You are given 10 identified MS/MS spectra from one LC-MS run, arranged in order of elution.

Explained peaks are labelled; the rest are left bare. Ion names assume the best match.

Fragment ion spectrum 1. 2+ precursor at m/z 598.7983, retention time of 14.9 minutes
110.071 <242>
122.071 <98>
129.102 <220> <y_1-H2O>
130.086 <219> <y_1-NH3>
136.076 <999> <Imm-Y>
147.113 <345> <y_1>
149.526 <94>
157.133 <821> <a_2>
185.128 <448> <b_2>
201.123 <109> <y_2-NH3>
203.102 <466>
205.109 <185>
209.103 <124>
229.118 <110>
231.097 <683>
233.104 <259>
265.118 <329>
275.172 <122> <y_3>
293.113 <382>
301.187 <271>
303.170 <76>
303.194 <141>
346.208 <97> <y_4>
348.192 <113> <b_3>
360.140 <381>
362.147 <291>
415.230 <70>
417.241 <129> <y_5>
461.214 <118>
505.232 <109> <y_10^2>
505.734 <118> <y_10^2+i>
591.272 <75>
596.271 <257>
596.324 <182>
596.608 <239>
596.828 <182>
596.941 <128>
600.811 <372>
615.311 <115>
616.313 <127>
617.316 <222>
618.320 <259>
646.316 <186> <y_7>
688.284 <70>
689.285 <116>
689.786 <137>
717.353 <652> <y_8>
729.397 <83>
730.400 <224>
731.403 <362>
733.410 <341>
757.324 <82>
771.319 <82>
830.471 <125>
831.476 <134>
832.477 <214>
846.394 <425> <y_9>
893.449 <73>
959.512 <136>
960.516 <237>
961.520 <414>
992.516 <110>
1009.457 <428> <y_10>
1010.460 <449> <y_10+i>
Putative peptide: ALYEANDAAGAK isolated at M+3
Match confidence: near certain, 99%
Calculated mass: 1192.5724 Da
Precursor neutral mass: 1195.582 Da (M+3 peak)
Residues whose order the peaks leave open: A1-L2, N6-D7, G10-A11

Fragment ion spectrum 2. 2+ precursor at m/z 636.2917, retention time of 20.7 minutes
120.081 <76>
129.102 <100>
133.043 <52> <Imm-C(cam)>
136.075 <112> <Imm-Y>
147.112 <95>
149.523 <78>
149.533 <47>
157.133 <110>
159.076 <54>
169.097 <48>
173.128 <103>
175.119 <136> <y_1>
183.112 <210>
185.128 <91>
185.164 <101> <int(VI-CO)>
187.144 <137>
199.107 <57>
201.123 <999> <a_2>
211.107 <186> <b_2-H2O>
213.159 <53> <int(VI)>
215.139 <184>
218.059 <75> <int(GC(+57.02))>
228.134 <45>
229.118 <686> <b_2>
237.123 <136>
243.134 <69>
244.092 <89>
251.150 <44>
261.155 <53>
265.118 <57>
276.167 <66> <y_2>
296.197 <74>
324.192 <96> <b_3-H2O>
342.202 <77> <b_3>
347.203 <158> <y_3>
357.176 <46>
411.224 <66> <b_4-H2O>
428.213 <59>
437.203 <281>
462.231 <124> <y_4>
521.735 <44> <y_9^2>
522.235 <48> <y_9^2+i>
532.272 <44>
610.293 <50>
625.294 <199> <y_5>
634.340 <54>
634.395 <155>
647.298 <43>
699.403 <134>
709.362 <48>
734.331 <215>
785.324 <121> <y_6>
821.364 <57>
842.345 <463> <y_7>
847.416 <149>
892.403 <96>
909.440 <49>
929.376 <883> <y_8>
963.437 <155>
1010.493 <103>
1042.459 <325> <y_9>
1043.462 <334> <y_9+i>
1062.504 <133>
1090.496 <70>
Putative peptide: EVISGC(+57.02)YDATR isolated at M+1
Match confidence: near certain, 99%
Calculated mass: 1269.5660 Da
Precursor neutral mass: 1270.569 Da (M+1 peak)
Residues whose order the peaks leave open: E1-V2

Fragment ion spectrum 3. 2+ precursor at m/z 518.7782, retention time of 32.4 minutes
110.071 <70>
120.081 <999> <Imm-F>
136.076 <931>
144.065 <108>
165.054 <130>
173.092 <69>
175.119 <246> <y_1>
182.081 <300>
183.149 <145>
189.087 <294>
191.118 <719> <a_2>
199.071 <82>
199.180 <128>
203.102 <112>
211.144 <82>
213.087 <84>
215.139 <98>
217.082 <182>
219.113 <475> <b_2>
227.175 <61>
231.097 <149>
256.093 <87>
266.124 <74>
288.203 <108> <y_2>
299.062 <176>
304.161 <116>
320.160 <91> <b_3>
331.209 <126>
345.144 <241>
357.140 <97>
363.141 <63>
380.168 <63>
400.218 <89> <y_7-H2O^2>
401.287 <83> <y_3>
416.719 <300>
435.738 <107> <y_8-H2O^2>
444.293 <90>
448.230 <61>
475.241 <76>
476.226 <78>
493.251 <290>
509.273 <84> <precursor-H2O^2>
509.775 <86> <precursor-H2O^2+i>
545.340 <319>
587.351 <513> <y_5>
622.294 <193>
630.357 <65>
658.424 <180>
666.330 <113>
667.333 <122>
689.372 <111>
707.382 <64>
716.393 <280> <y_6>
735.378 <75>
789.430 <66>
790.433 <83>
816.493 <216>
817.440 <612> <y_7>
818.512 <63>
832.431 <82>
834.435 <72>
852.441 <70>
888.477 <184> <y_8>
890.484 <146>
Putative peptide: FATEGEILR isolated at M+1
Match confidence: near certain, 99%
Calculated mass: 1034.5397 Da
Precursor neutral mass: 1035.542 Da (M+1 peak)
Residues whose order the peaks leave open: G5-E6

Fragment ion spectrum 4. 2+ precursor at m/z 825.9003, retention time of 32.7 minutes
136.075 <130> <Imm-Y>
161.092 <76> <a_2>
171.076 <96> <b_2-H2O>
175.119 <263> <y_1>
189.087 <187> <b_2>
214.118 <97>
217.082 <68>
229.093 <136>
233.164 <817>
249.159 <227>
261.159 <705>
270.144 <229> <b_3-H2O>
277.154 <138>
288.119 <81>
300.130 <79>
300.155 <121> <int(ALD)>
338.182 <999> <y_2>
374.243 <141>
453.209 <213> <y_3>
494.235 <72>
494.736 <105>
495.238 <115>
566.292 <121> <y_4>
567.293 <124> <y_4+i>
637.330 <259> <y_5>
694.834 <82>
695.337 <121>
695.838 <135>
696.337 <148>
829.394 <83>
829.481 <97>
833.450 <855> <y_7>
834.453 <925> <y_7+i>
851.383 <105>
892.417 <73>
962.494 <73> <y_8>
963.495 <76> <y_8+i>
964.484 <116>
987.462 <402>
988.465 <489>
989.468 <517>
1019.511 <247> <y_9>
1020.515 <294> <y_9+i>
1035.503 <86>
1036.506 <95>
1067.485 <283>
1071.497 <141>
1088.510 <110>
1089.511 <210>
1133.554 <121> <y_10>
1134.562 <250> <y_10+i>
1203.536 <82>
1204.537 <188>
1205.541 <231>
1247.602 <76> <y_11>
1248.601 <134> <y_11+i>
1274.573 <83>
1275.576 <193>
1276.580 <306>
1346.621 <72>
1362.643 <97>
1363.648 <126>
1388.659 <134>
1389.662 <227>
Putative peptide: STVNNNGEPVALDYR isolated at M+2
Match confidence: very likely, 90%
Other contenders: STVN(+0.98)NNGEPVALDYR isolated at M+1 (long shot, 5%)
Deamidation and a 13C precursor both add about 1 Da.
Calculated mass: 1647.7853 Da
Precursor neutral mass: 1649.786 Da (M+2 peak)
Residues whose order the peaks leave open: S1-T2, V3-N4, P9-V10

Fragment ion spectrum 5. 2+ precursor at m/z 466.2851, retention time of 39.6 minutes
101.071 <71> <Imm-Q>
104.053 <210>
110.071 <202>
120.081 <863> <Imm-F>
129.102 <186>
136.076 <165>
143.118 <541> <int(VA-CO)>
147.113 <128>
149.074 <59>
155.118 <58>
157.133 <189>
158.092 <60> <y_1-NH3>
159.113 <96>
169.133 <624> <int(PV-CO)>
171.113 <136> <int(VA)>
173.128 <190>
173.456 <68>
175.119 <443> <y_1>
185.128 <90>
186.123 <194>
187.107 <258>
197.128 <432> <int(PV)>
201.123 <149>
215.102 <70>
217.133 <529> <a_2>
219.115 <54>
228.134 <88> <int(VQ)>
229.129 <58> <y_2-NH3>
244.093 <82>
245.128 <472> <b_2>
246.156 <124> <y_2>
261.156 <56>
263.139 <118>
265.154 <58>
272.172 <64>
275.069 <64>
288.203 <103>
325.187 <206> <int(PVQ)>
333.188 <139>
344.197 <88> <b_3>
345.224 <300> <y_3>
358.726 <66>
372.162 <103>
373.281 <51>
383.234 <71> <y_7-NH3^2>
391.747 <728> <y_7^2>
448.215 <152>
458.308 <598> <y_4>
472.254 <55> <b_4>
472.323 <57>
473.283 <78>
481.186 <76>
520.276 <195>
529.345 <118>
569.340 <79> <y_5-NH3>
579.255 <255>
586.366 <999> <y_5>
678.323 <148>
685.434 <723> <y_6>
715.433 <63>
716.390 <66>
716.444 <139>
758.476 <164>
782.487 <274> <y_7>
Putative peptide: FPVQLVAR isolated at M+2
Match confidence: near certain, 99%
Calculated mass: 928.5494 Da
Precursor neutral mass: 930.556 Da (M+2 peak)
Residues whose order the peaks leave open: none

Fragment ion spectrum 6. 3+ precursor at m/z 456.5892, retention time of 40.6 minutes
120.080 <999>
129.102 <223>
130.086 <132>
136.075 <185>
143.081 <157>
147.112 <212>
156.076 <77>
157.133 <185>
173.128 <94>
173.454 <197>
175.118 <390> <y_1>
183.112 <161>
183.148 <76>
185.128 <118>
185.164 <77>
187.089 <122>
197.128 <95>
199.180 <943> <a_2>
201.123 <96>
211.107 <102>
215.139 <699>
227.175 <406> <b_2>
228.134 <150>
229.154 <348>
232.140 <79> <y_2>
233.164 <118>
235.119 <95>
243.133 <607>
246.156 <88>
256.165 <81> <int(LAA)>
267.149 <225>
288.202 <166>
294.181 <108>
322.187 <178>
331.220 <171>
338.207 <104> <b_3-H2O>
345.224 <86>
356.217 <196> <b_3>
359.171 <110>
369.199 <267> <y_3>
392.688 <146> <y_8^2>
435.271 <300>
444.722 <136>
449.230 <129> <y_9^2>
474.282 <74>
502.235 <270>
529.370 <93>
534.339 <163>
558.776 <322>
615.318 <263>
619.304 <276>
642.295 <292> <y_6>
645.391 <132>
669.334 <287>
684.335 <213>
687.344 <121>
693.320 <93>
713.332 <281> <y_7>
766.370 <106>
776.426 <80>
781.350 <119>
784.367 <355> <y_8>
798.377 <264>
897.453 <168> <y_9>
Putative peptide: ILEILAAGTDHGR isolated at M+2
Match confidence: near certain, 99%
Calculated mass: 1364.7412 Da
Precursor neutral mass: 1366.746 Da (M+2 peak)
Residues whose order the peaks leave open: G8-D10

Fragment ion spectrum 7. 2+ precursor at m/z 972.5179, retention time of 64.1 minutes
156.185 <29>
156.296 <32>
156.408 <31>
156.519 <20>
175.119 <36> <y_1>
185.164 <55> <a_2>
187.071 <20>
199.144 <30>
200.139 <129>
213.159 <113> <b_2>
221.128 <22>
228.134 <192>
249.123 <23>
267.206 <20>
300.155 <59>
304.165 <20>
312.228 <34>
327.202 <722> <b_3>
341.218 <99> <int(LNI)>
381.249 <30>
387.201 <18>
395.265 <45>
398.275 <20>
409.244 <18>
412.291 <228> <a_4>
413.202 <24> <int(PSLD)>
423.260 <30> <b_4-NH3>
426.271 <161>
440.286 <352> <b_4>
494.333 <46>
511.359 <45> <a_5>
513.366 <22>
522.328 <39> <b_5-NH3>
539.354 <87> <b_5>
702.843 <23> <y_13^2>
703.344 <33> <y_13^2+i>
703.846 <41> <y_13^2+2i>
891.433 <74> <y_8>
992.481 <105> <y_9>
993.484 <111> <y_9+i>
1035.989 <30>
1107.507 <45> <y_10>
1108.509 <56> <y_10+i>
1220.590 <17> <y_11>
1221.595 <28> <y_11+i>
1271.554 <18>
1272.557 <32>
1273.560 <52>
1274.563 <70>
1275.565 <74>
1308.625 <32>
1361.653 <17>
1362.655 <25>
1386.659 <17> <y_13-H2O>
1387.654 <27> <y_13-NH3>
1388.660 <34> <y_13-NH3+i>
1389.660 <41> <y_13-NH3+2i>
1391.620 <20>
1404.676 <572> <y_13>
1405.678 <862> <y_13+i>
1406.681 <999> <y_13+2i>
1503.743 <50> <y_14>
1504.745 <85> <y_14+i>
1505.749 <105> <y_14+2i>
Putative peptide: VLNIVPSLDTPVC(+57.02)ATSTR isolated at M+1
Match confidence: near certain, 99%
Calculated mass: 1942.0194 Da
Precursor neutral mass: 1943.021 Da (M+1 peak)
Residues whose order the peaks leave open: V1-L2, P6-S7, P11-T17

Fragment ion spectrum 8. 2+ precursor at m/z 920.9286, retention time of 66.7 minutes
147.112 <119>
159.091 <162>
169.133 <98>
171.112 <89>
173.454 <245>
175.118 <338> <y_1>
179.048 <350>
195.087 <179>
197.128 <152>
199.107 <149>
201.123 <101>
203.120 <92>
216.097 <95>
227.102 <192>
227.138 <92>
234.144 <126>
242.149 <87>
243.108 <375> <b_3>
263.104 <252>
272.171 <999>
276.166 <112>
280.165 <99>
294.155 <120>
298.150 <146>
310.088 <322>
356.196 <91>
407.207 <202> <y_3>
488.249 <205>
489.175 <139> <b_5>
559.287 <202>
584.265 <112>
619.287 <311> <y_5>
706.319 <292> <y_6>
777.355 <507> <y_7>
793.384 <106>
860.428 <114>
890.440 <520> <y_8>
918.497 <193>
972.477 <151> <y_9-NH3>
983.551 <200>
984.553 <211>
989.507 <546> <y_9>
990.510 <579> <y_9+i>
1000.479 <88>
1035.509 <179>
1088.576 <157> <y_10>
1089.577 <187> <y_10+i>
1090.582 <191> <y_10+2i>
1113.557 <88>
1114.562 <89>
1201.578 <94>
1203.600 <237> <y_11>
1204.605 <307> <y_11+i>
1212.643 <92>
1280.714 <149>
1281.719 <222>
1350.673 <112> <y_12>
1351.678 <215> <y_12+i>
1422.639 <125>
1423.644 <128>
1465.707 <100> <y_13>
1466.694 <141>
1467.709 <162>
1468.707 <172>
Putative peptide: AGNMDFDVVIASPDTMR isolated at M+2
Match confidence: near certain, 99%
Calculated mass: 1837.8339 Da
Precursor neutral mass: 1839.843 Da (M+2 peak)
Residues whose order the peaks leave open: A1-N3, P13-D14, T15-M16

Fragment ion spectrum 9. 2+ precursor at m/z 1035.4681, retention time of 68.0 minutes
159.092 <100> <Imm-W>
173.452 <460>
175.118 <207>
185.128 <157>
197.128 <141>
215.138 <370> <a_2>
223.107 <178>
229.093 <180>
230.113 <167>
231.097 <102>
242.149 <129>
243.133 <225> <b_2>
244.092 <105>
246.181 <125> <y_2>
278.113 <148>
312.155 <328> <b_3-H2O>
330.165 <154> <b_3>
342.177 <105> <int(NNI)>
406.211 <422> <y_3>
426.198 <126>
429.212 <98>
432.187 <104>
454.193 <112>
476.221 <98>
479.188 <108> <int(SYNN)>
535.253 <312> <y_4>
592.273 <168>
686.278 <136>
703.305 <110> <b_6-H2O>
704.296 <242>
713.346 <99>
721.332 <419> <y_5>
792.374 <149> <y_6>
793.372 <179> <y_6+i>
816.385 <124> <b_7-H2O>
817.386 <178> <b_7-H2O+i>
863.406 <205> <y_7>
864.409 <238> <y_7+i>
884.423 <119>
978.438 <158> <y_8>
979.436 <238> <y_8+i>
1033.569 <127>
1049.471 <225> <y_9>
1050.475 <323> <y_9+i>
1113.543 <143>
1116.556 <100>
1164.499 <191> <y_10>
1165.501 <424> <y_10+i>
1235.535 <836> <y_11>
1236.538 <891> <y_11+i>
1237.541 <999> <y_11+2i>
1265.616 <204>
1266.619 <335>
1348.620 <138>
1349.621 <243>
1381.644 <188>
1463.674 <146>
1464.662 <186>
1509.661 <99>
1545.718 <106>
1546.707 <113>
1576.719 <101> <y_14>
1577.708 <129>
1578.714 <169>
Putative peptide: ELSYNNIADADAAWEC(+57.02)VK isolated at M+1
Match confidence: near certain, 99%
Calculated mass: 2067.9208 Da
Precursor neutral mass: 2068.922 Da (M+1 peak)
Residues whose order the peaks leave open: E1-L2, N5-I7, V17-K18

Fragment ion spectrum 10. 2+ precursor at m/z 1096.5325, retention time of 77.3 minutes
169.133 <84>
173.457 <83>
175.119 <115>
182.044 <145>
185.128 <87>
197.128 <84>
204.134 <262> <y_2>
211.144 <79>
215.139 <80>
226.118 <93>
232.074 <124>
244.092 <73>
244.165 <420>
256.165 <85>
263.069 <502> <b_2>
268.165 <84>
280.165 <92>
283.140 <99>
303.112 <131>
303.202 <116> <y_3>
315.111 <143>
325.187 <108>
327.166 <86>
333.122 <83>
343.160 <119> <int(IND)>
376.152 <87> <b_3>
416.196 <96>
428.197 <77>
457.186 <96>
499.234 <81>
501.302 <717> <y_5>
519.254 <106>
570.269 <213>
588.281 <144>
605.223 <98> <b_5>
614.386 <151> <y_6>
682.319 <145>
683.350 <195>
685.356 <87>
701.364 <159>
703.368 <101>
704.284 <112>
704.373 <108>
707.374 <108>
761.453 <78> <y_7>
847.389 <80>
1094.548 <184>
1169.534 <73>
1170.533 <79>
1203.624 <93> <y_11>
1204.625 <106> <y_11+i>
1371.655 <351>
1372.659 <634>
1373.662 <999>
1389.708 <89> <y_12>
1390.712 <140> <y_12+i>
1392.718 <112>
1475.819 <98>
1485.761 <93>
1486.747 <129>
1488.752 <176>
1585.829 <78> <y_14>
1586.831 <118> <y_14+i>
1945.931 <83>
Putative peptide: DM(+15.99)INDPVWNNDVFLPTVGK isolated at M+2
Match confidence: near certain, 98%
Calculated mass: 2189.0463 Da
Precursor neutral mass: 2191.050 Da (M+2 peak)
Residues whose order the peaks leave open: D1-M2, N4-D5, P6-V7, N9-V12, P15-T16, G18-K19

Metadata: The protease here was trypsin. Peptides were fragmented with HCD and the spectra were recorded on Orbitrap Fusion.